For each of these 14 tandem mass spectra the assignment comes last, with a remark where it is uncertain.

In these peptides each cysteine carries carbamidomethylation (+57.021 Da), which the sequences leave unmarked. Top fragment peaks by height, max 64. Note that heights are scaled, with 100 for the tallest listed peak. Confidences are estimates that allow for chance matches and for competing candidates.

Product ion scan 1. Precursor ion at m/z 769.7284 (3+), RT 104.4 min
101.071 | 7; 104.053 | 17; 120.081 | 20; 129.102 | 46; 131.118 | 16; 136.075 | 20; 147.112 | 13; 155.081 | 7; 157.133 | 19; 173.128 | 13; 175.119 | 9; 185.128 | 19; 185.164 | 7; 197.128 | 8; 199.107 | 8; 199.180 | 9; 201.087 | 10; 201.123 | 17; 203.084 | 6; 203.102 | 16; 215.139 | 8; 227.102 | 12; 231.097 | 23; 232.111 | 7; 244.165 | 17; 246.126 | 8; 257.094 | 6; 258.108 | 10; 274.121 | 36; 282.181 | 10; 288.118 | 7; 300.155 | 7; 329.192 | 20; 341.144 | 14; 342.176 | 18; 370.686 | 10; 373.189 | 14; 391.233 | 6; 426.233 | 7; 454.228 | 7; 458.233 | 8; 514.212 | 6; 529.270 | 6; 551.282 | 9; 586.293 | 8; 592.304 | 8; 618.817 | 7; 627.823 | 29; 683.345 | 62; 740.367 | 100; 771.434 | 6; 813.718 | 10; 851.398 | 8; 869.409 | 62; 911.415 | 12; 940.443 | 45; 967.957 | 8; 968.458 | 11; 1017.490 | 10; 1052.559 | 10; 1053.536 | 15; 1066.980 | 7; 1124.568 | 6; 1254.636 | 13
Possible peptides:
1. TEGPETKPVLMALAEGPGAEGPR, 99%
Error: +2.5 ppm
Matched peaks: y(1) at 175.12, y(3) at 329.19, y(4) at 458.23, y(5) at 529.27, y(6) at 586.29, y(7) at 683.35, y(7)++ at 342.18, y(8) at 740.37, y(8)++ at 370.69, y(9) at 869.41, y(10) at 940.44, y(11) at 1053.54, y(12) at 1124.57, b(2) at 231.10, b(3) at 288.12, b(5) at 514.21, b(10) at 1052.56, b(11)++ at 592.30, b(12) at 1254.64, b(12)++ at 627.82, y(9)-H2O at 851.40, b(12)-H2O++ at 618.82, a(2) at 203.10, internal GP at 155.08, internal AL-CO at 157.13, internal AL at 185.13, internal PV at 197.13, internal PE-CO at 199.11, internal AE at 201.09, internal MA at 203.08, internal PE at 227.10, internal AEG at 258.11, internal EGPG at 341.14, immonium M at 104.05

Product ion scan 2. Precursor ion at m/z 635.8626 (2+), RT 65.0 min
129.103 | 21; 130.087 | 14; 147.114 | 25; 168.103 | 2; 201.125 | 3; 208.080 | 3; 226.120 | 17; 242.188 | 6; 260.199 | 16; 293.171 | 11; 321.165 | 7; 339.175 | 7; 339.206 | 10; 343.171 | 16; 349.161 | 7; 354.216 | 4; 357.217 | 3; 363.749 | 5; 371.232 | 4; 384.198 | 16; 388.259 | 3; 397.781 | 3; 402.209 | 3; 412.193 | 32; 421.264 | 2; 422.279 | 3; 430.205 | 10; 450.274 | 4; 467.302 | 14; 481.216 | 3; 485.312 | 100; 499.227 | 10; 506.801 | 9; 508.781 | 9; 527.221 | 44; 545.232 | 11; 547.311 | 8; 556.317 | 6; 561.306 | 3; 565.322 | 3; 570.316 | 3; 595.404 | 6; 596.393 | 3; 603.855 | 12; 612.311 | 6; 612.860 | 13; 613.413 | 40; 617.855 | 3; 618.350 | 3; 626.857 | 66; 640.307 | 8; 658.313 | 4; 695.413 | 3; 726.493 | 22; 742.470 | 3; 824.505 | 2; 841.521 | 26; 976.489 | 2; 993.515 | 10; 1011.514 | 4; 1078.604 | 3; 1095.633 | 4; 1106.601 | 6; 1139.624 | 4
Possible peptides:
1. (+43.01)-LLCDIKPQIK, 90%
Error: -0.7 ppm
Matched peaks: y(1) at 147.11, y(2) at 260.20, y(3) at 388.26, y(4) at 485.31, y(5) at 613.41, y(6) at 726.49, y(6)++ at 363.75, y(7) at 841.52, y(7)++ at 421.26, y(1)-NH3 at 130.09, y(3)-NH3 at 371.23, y(4)-H2O at 467.30, b(9)-H2O at 1106.60, a(1) at 129.10, a(2) at 242.19, precursor-H2O++ at 626.86, internal PQ at 226.12, internal PQI at 339.21, internal KPQ at 354.22, internal DIK at 357.22

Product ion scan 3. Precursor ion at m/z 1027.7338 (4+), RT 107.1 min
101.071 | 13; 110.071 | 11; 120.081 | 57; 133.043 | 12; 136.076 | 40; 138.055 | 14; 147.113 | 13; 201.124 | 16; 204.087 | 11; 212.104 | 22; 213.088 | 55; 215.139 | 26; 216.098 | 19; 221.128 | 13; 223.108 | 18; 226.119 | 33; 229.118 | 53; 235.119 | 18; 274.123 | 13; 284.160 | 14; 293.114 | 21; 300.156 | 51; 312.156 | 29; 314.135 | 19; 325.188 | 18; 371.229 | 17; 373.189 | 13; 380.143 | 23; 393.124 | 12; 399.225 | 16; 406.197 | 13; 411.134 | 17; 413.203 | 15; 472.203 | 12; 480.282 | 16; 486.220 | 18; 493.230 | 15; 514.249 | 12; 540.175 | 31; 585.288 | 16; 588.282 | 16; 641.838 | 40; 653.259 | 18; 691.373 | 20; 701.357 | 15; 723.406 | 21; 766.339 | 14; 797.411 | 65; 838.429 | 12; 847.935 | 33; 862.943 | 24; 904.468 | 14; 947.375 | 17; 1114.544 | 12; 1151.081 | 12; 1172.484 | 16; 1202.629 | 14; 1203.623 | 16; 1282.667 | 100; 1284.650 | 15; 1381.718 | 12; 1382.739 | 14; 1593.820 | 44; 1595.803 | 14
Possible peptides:
1. VEAVDADCSPQFSQ(+0.98)ICSYEIITPDVPFTVDKDGYIK, 55%
2. VEAVDADCSPQFSQICSYEIITPDVPFTVDKDGYIK via the M+1 peak, 20%
3. VEAVDADCSPQ(+0.98)FSQICSYEIITPDVPFTVDKDGYIK, 15%
Matched peaks for the leading candidate: y(1) at 147.11, y(4) at 480.28, y(6) at 723.41, y(7) at 838.43, y(11) at 1282.67, y(11)++ at 641.84, y(12)++ at 691.37, y(14) at 1593.82, y(14)++ at 797.41, y(15)++ at 847.94, y(16)++ at 904.47, b(2) at 229.12, b(3) at 300.16, b(4) at 399.23, b(5) at 514.25, b(6) at 585.29, b(9) at 947.38, b(11) at 1172.48, a(2) at 201.12, a(4) at 371.23, internal PD at 213.09, internal IT at 215.14, internal PQ at 226.12, internal IC at 274.12, internal YE at 293.11, internal PDV at 312.16, internal TPD at 314.14, internal PQF at 373.19, internal SYE at 380.14, internal CSY-H2O at 393.12, internal YEI at 406.20, internal CSY at 411.13, internal TPDV at 413.20, internal SYEI at 493.23, internal CSYE at 540.18, immonium Q at 101.07, immonium F at 120.08, immonium C(cam) at 133.04, immonium Y at 136.08

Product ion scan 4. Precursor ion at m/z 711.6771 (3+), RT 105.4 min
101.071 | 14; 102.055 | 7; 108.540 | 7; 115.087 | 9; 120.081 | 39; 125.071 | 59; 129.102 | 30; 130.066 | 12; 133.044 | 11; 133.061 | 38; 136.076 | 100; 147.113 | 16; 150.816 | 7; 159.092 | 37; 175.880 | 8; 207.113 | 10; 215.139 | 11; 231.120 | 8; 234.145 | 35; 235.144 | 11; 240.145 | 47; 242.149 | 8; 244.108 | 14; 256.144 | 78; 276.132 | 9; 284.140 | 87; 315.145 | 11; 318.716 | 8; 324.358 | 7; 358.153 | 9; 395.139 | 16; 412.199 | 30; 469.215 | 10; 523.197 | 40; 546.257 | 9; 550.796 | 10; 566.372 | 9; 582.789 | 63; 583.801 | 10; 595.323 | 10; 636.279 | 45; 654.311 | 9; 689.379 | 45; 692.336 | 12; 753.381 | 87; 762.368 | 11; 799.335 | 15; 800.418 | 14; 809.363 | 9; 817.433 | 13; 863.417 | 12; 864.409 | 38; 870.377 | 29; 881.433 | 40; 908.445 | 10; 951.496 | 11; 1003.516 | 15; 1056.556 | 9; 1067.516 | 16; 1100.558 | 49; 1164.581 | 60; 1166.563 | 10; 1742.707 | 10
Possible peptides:
1. CSFQIYAVPWQGTM(+15.99)TLSK, 99%
Error: +1.1 ppm
Matched peaks: y(1) at 147.11, y(2) at 234.15, y(7) at 753.38, y(8) at 881.43, y(9) at 1067.52, y(10) at 1164.58, y(10)++ at 582.79, b(3) at 395.14, b(4) at 523.20, b(5) at 636.28, b(6) at 799.34, b(7) at 870.38, y(1)-H2O at 129.10, y(7)-CH4SO at 689.38, y(8)-H2O at 863.42, y(8)-NH3 at 864.41, y(9)-CH4SO at 1003.52, a(1) at 133.04, internal TL at 215.14, internal QI at 242.15, internal PW-CO at 256.14, internal FQ at 276.13, internal PW at 284.14, internal WQ at 315.15, internal PWQ at 412.20, internal PWQG at 469.22, immonium Q at 101.07, immonium F at 120.08, immonium Y at 136.08, immonium W at 159.09

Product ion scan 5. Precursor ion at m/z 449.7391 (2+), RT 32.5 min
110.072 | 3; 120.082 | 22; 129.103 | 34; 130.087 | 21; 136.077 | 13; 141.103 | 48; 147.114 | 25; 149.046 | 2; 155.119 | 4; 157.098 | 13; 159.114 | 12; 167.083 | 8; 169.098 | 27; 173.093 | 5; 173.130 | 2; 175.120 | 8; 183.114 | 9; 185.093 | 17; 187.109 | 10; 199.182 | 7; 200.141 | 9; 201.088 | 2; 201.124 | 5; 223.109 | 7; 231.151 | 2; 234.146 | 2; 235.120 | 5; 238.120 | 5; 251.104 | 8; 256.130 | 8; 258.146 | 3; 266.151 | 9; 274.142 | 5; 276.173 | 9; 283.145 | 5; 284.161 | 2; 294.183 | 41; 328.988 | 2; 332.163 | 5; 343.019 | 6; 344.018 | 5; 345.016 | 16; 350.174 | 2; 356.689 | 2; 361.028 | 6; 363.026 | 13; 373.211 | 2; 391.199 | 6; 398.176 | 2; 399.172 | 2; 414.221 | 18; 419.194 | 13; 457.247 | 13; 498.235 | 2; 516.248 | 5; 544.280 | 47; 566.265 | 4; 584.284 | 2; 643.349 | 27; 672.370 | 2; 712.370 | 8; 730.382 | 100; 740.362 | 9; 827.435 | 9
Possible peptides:
1. APSVSYFK, 99%
Error: +4.5 ppm
Matched peaks: y(1) at 147.11, y(2) at 294.18, y(3) at 457.25, y(4) at 544.28, y(5) at 643.35, y(6) at 730.38, y(7) at 827.44, y(7)++ at 414.22, b(2) at 169.10, b(3) at 256.13, y(1)-H2O at 129.10, y(1)-NH3 at 130.09, y(2)-H2O at 276.17, y(6)-H2O at 712.37, y(6)-H2O++ at 356.69, b(3)-H2O at 238.12, a(2) at 141.10, internal PS-CO at 157.10, internal SV-CO at 159.11, internal PS-H2O at 167.08, internal PS at 185.09, internal SV at 187.11, internal SY-CO at 223.11, internal SY at 251.10, internal PSV-H2O at 266.15, internal SVS at 274.14, internal PSV at 284.16, internal VSY-H2O at 332.16, internal VSY at 350.17, internal SYF at 398.18, immonium F at 120.08, immonium Y at 136.08

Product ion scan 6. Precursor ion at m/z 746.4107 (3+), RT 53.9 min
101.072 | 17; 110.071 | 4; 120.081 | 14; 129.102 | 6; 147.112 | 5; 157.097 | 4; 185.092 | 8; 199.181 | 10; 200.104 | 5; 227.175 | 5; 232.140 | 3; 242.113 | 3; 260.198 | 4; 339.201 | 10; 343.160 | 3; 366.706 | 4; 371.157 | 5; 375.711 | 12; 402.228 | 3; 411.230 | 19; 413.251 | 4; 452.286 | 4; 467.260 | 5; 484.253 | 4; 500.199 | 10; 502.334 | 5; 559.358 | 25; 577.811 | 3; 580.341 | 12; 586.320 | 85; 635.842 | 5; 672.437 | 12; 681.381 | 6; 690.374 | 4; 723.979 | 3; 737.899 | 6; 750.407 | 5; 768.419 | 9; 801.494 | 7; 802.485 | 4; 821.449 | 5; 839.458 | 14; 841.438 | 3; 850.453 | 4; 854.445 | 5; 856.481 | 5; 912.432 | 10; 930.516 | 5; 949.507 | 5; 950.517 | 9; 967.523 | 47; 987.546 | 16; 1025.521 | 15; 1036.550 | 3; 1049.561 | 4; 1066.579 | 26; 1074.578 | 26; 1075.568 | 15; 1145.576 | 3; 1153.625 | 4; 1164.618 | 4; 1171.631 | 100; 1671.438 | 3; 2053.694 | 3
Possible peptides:
1. LPQLQTSAQVPSGEEIGKIKN, 95%
Error: +1.8 ppm
Matched peaks: y(4) at 502.33, y(5) at 559.36, y(6) at 672.44, y(7) at 801.49, y(8) at 930.52, y(9) at 987.55, y(10) at 1074.58, y(11) at 1171.63, y(11)++ at 586.32, y(12)++ at 635.84, b(3) at 339.20, b(4) at 452.29, b(5) at 580.34, b(6) at 681.38, b(7) at 768.42, b(8) at 839.46, b(9) at 967.52, b(10) at 1066.58, y(11)-H2O at 1153.63, y(11)-NH3++ at 577.81, b(7)-H2O at 750.41, b(8)-H2O at 821.45, b(9)-H2O at 949.51, b(10)-NH3 at 1049.56, internal PS-CO at 157.10, internal PS at 185.09, internal AQ at 200.10, internal PSG at 242.11, internal PSGE at 371.16, internal PQLQ at 467.26, internal PSGEE at 500.20, immonium Q at 101.07

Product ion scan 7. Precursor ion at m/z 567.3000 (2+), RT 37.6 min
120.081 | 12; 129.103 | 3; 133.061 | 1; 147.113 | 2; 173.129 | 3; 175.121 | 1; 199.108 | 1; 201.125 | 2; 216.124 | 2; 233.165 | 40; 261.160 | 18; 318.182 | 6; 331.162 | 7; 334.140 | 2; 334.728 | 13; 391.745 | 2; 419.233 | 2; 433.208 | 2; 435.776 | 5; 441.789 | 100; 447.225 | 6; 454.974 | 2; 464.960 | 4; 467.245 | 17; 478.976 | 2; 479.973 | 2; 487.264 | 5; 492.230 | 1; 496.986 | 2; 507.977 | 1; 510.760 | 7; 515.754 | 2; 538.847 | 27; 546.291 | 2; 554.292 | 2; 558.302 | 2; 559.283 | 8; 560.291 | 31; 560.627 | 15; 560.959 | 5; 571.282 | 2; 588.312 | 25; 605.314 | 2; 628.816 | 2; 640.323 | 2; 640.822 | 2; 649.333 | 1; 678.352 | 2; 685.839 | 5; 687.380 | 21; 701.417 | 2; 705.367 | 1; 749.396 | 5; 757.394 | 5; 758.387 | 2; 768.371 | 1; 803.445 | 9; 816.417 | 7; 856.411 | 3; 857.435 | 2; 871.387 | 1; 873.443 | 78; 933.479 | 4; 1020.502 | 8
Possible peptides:
1. LFGEVTRPTN, 99%
Error: -2.0 ppm
Matched peaks: y(1) at 133.06, y(3) at 331.16, y(4) at 487.26, y(5) at 588.31, y(6) at 687.38, y(7) at 816.42, y(8) at 873.44, y(9)++ at 510.76, b(2) at 261.16, b(3) at 318.18, b(4) at 447.23, b(5) at 546.29, b(7) at 803.45, y(5)-NH3 at 571.28, y(8)-NH3 at 856.41, a(2) at 233.17, a(4) at 419.23, precursor-H2O++ at 558.30, internal VT-CO at 173.13, internal PT at 199.11, internal VT at 201.13, internal FGE at 334.14, internal FGEV at 433.21, immonium F at 120.08

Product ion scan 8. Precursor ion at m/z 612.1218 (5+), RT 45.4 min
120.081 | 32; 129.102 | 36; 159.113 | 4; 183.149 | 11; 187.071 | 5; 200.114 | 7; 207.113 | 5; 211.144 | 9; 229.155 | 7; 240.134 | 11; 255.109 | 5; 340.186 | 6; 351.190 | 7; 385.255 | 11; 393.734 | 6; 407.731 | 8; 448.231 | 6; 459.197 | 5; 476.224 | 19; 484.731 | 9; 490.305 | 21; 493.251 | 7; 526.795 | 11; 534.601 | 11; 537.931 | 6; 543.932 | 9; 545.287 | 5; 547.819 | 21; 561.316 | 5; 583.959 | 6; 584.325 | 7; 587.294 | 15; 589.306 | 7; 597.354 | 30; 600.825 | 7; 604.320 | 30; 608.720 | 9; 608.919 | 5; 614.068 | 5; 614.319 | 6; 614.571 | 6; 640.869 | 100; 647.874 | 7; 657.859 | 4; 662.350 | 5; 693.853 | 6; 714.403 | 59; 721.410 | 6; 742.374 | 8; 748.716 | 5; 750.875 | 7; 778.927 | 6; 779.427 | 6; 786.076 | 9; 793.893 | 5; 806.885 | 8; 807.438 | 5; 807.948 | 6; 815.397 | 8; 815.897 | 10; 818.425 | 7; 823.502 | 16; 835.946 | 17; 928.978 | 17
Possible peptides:
1. (+43.01)-RFEKPLEEKGEGGEFSVDRPIIDRPI, 99%
Error: -0.0 ppm
Matched peaks: y(2) at 229.16, y(3) at 385.26, y(7) at 823.50, y(8)++ at 490.31, y(9)++ at 547.82, y(10)++ at 597.35, y(11)++ at 640.87, y(12)++ at 714.40, y(13)++ at 778.93, y(14)++ at 807.44, y(15)++ at 835.95, y(17)++ at 928.98, y(18)+++ at 662.35, y(21)+++ at 786.08, y(22)+++ at 818.43, b(1) at 200.11, b(3) at 476.22, b(4) at 604.32, b(5)++ at 351.19, b(6)++ at 407.73, b(9)++ at 600.83, b(11)++ at 693.85, b(13)++ at 750.88, b(14)++ at 815.40, b(14)+++ at 543.93, y(2)-H2O at 211.14, b(3)-NH3 at 459.20, b(4)-NH3 at 587.29, b(14)-NH3++ at 806.89, a(3) at 448.23, precursor-NH3^5 at 608.72, internal GE at 187.07, internal PLE at 340.19, immonium F at 120.08, precursor-NH3^5 13C at 608.92, y(13)++ 13C at 779.43, b(14)++ 13C at 815.90

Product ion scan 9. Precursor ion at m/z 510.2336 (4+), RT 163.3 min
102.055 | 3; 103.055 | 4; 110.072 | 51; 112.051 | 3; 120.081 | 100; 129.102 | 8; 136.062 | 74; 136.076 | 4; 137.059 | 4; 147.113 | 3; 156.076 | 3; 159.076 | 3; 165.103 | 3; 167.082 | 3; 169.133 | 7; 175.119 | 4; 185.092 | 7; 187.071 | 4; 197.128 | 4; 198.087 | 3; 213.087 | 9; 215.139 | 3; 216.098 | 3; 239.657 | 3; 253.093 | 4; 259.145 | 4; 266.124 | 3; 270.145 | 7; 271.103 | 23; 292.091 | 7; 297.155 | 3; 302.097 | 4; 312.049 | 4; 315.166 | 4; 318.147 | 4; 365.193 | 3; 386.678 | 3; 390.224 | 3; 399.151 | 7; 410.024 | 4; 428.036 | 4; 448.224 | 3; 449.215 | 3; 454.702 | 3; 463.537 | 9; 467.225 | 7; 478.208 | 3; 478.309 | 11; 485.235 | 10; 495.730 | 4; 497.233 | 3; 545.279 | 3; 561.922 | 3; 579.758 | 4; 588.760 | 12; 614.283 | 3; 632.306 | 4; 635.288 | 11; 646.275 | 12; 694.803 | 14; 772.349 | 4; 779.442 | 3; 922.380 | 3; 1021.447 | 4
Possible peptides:
1. QSVTSFPDADAFHHQVHD, 99%
Error: +3.7 ppm
Matched peaks: y(2) at 271.10, y(5) at 635.29, y(5)++ at 318.15, y(6) at 772.35, y(6)++ at 386.68, y(8)++ at 495.73, y(10)++ at 588.76, y(11)++ at 646.28, y(12)++ at 694.80, y(12)+++ at 463.54, b(2) at 216.10, b(3) at 315.17, y(2)-H2O at 253.09, y(10)-H2O++ at 579.76, b(2)-H2O at 198.09, b(3)-H2O at 297.16, b(5)-H2O at 485.24, b(6)-H2O at 632.31, internal DA-CO at 159.08, internal PD-CO at 185.09, internal DA at 187.07, internal PD at 213.09, internal HQ at 266.12, internal DAD at 302.10, internal HQV at 365.19, internal PDAD at 399.15, immonium H at 110.07, immonium F at 120.08

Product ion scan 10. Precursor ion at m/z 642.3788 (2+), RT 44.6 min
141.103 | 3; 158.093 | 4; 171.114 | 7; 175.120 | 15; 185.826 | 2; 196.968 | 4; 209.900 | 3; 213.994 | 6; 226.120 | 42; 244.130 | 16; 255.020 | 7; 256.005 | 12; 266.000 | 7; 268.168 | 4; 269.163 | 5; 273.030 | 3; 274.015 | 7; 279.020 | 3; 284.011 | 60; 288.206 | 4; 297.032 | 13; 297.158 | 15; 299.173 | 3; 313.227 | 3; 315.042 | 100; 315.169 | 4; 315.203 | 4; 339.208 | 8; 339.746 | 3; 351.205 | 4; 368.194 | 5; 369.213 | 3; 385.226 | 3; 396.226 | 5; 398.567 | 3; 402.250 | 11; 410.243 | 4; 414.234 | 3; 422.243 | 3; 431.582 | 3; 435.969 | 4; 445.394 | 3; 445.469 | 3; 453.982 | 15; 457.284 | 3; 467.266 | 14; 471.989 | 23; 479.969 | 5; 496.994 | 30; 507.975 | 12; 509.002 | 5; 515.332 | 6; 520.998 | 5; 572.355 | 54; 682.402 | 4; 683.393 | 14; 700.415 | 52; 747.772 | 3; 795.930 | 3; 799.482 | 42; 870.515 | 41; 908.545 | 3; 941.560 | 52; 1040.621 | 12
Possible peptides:
1. GSVVAAVQGLNLR, 99%
Error: +5.7 ppm
Matched peaks: y(1) at 175.12, y(2) at 288.21, y(3) at 402.25, y(4) at 515.33, y(5) at 572.36, y(6) at 700.42, y(7) at 799.48, y(8) at 870.52, y(9) at 941.56, y(10) at 1040.62, b(3) at 244.13, b(5) at 414.23, y(1)-NH3 at 158.09, y(3)-NH3 at 385.23, y(6)-NH3 at 683.39, b(3)-H2O at 226.12, b(5)-H2O at 396.23, b(6)-H2O at 467.27, internal VA at 171.11, internal AVQ at 299.17

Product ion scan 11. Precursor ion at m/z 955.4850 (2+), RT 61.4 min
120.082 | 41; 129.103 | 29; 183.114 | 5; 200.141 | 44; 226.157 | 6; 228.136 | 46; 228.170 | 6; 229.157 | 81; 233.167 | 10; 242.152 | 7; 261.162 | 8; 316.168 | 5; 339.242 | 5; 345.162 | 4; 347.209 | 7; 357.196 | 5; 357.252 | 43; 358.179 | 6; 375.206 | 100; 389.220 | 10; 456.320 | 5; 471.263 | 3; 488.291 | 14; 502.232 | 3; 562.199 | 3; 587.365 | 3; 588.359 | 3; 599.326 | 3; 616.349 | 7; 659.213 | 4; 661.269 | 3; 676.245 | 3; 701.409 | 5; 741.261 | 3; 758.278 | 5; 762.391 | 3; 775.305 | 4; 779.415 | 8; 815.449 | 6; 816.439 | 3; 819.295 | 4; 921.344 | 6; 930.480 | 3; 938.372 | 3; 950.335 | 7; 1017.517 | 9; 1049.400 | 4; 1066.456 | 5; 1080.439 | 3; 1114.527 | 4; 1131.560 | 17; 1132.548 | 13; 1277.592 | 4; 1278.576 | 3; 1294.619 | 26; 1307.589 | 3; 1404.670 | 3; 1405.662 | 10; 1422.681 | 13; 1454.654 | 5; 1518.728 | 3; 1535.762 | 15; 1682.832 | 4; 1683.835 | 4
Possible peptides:
1. NLFLQYNSDNNMVKPL, 99%
Error: +7.9 ppm
Matched peaks: y(2) at 229.16, y(3) at 357.25, y(4) at 456.32, y(5) at 587.37, y(6) at 701.41, y(7) at 815.45, y(8) at 930.48, y(9) at 1017.52, y(10) at 1131.56, y(11) at 1294.62, y(12) at 1422.68, y(13) at 1535.76, y(14) at 1682.83, b(2) at 228.14, b(3) at 375.21, b(4) at 488.29, b(5) at 616.35, b(6) at 779.42, b(12) at 1454.65, y(3)-H2O at 339.24, y(10)-NH3 at 1114.53, y(11)-NH3 at 1277.59, y(12)-H2O at 1404.67, y(12)-NH3 at 1405.66, y(13)-NH3 at 1518.73, b(3)-H2O at 357.20, b(3)-NH3 at 358.18, b(4)-NH3 at 471.26, b(5)-NH3 at 599.33, b(6)-NH3 at 762.39, a(2) at 200.14, a(3) at 347.21, a(5) at 588.36, internal KP at 226.16, internal LF-CO at 233.17, internal LQ at 242.15, internal LF at 261.16, internal NMV at 345.16, internal FLQ at 389.22, immonium F at 120.08, y(14) 13C at 1683.84

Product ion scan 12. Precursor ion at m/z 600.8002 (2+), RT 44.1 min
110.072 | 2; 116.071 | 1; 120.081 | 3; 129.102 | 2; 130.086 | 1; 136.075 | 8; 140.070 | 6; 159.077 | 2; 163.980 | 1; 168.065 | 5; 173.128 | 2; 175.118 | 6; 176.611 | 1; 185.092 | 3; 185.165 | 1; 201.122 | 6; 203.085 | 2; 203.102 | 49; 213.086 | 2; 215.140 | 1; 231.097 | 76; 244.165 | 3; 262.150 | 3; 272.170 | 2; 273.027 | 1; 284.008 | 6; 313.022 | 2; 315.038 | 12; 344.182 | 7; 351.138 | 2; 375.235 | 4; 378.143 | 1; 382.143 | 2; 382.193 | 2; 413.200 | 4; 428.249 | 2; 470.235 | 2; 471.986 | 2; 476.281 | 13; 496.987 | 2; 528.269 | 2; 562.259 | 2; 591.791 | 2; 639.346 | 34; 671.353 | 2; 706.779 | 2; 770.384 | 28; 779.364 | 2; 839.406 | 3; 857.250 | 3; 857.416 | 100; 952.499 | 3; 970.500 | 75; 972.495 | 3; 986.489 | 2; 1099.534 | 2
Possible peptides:
1. TEISMYTLSR, 99%
Error: +0.2 ppm
Matched peaks: y(1) at 175.12, y(2) at 262.15, y(3) at 375.24, y(4) at 476.28, y(5) at 639.35, y(6) at 770.38, y(7) at 857.42, y(8) at 970.50, y(9) at 1099.53, b(2) at 231.10, b(3) at 344.18, b(5) at 562.26, y(7)-H2O at 839.41, y(8)-H2O at 952.50, b(2)-H2O at 213.09, b(4)-H2O at 413.20, a(2) at 203.10, precursor-H2O++ at 591.79, internal IS-CO at 173.13, internal IS at 201.12, internal TL at 215.14, internal SMY at 382.14, immonium Y at 136.08

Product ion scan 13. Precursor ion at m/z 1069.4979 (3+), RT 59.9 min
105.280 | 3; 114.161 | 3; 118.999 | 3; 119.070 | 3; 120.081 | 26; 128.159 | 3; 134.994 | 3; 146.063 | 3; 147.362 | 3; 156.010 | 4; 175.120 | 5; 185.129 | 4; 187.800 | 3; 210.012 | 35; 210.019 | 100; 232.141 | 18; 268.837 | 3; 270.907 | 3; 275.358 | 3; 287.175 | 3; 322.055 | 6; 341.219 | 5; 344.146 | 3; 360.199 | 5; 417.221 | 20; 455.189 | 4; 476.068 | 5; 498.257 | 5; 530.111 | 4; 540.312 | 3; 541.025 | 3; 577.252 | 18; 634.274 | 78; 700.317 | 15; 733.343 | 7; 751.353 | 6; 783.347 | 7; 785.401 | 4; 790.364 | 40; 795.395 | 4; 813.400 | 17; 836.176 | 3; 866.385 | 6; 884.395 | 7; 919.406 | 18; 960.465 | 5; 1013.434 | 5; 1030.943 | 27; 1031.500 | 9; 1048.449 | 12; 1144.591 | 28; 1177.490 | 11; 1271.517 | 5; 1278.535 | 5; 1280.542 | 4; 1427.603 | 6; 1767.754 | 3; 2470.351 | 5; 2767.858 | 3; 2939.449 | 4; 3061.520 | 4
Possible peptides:
1. (+42.01)-NDKLAFPGETLSDIPCKTEEEGVGCGGAGR, 70%
2. NDKLAFPGETLSDIPCK(+42.01)TEEEGVGCGGAGR, 10%
3. NDK(+42.01)LAFPGETLSDIPCKTEEEGVGCGGAGR, 5%
Matched peaks for the leading candidate: y(1) at 175.12, y(2) at 232.14, y(4) at 360.20, y(5) at 417.22, y(6) at 577.25, y(7) at 634.27, y(8) at 733.34, y(9) at 790.36, y(10) at 919.41, y(11) at 1048.45, y(12) at 1177.49, y(13) at 1278.54, internal PGETL at 498.26, immonium F at 120.08

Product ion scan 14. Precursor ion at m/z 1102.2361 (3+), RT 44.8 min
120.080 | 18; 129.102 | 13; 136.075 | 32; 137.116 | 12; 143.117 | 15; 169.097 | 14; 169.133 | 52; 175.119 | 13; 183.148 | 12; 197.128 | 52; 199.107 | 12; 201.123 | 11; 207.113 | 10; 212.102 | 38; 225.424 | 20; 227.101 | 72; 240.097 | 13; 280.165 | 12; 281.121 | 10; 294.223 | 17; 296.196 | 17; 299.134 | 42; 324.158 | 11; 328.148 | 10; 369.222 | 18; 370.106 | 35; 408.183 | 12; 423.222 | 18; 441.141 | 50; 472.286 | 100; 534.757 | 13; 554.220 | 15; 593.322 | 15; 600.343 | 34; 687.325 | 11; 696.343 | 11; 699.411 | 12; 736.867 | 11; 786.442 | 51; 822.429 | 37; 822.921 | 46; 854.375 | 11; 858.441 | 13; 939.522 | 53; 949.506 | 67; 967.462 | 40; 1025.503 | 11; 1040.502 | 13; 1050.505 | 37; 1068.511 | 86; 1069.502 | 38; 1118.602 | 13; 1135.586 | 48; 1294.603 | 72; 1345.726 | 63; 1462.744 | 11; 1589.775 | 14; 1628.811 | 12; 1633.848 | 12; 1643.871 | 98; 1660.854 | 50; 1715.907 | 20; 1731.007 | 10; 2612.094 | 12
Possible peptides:
1. GRNDTFYLTPEPVVAPNSPIWYSVQPISR via the M+1 peak, 90%
Matched peaks: y(1) at 175.12, y(4) at 472.29, y(5) at 600.34, y(6) at 699.41, y(7) at 786.44, y(8) at 949.51, y(9) at 1135.59, y(11) at 1345.73, y(14) at 1643.87, y(14)++ at 822.43, y(20)++ at 1118.60, b(7) at 854.38, b(8) at 967.46, b(9) at 1068.51, b(9)++ at 534.76, b(11) at 1294.60, b(12)++ at 696.34, b(14) at 1589.78, b(15) at 1660.85, b(9)-H2O at 1050.51, b(12)-H2O++ at 687.33, b(13)-H2O++ at 736.87, internal AP at 169.10, internal PV-CO at 169.13, internal PV at 197.13, internal TP at 199.11, internal IS at 201.12, internal PN at 212.10, internal PE at 227.10, internal PVV at 296.20, internal PNS at 299.13, internal TPE at 328.15, internal PEPV at 423.22, immonium F at 120.08, immonium Y at 136.08

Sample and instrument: The sample was sourced from Homo sapiens. Fragmentation method: HCD.